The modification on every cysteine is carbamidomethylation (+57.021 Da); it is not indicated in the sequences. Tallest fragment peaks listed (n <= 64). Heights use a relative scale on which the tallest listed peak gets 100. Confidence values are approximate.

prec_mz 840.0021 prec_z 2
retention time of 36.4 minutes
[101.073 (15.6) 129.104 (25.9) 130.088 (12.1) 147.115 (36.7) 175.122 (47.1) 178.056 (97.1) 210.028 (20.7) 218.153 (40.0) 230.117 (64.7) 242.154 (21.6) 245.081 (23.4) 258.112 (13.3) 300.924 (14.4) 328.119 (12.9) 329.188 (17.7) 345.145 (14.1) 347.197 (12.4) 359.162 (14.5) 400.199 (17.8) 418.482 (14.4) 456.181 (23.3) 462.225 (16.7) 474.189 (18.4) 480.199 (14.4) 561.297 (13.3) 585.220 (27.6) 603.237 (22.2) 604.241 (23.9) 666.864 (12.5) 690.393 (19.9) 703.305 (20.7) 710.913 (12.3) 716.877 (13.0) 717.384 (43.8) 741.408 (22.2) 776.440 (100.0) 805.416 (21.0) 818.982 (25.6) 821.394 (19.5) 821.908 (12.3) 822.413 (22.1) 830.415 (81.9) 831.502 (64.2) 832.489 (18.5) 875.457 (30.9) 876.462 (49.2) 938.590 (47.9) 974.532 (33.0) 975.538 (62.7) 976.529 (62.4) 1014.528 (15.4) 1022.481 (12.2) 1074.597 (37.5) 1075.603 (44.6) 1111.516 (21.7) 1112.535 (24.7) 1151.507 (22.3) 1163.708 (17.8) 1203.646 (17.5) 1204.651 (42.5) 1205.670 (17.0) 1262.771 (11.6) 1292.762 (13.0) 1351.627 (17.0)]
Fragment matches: 175.122 (y1), 938.590 (y10), 242.154 (b2), 741.408 (b6), 1163.708 (b10), 1262.771 (b11), 400.199 (y5-17), 1292.762 (y13-17), 710.913 (y14-17^2), 101.073 (Q immonium)
Best hit: IQQSQRPVIIVGGGAR
ID confidence: probable
Modified residues: none | Molecular formula: C72H127N25O21 | Explained intensity: 13% | Measured neutral mass: 1677.990 Da | Residues whose order the peaks leave open: I1-Q2, Q3-R6, P7-I10, G12-A15

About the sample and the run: Sample conditions: material: bacterial cells; medium: meat simulation medium; time: exponential growth phase. Proteins were cut into peptides with trypsin. The instrument in this experiment was Q Exactive HF-X; ions were fragmented by HCD.